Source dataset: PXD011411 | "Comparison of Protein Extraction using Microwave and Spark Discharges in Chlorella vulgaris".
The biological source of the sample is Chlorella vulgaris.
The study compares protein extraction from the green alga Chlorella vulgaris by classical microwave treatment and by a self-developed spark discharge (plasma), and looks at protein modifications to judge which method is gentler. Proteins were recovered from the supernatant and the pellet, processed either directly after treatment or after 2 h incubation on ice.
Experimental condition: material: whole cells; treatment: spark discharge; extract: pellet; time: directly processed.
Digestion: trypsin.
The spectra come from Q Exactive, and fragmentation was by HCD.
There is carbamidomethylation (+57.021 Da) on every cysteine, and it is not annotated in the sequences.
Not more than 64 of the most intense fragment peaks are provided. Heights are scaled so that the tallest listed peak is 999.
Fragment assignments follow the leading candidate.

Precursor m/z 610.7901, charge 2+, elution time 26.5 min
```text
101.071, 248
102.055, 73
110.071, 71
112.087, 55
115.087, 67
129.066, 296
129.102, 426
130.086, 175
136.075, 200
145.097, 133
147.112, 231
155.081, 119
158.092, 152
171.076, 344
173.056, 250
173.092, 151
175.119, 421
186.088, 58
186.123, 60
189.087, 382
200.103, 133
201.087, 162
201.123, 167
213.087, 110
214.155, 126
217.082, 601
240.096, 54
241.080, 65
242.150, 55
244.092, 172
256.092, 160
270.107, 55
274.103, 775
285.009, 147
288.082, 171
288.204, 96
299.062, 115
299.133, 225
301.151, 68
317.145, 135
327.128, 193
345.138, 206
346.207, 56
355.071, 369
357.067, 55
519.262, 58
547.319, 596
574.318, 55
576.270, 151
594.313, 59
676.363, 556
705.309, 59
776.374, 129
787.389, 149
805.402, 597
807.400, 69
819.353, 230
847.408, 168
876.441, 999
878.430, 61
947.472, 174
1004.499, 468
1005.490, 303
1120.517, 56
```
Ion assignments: {"y8": 876.441, "b3": 274.103, "b2": 217.082, "y7": 805.402, "y5": 547.319, "y6": 676.363, "y10": 1004.499, "y1": 175.119, "a2": 189.087, "int(GA)": 129.066, "int(DG)": 173.056, "int(GA-CO)": 101.071, "b4": 345.138, "b4-H2O": 327.128, "y9": 947.472, "int(DGA)": 244.092, "int(AE)": 201.087, "b3-H2O": 256.092, "y1-NH3": 158.092, "int(AE-CO)": 173.092, "y7-H2O": 787.389, "a4": 317.145, "int(GAA)": 200.103, "y2": 288.204, "imm(E)": 102.055, "imm(R-NH3)": 112.087}
Sequences that fit:
* TDGAAEEGTTLR 99%
Mods: none
Calculated monoisotopic mass: 1219.5681 Da
Precursor mass error: -2.0 ppm
Intensity explained: 62%
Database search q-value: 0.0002
Protein: Uncharacterized protein (D9Q98_005484, A0A9D4TM62)
Protein's organism: Chlorella vulgaris